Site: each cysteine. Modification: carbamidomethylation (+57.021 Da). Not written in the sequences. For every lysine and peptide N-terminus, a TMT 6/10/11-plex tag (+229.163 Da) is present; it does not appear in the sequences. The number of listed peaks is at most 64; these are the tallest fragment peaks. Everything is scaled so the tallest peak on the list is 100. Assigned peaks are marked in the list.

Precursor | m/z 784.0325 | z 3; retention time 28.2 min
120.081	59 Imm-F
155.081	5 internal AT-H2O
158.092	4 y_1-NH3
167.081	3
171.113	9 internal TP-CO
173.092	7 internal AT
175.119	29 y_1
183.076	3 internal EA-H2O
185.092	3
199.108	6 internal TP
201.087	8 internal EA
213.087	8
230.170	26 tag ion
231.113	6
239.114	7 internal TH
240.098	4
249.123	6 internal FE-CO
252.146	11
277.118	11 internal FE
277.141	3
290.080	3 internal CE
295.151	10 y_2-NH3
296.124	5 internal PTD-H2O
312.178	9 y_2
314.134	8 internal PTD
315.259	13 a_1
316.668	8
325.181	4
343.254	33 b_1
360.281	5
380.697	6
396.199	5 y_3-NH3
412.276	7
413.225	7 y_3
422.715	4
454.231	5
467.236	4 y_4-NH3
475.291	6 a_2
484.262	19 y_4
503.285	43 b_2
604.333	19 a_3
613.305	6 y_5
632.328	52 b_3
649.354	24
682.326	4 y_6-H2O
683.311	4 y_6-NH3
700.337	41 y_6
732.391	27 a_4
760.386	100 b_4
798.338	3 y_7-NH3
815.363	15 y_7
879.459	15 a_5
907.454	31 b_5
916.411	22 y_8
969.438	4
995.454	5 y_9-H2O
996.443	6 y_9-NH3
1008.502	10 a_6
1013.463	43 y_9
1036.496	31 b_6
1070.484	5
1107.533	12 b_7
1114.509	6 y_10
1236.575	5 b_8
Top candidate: ICEQFEAETPTDSEATHR (0.99)
Elemental formula: C95[13C]4H153N26[15N]O37S | Calculated monoisotopic mass: 2349.0746 Da | Error: +0.5 ppm | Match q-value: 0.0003 | Observed mass: 2349.076 Da | Order taken from the database: none

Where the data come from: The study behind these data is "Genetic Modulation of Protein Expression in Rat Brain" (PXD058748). The origin of the sample is Rattus norvegicus. Proteins were proteolysed with trypsin. Mass spectrometer Orbitrap Fusion, fragmentation HCD.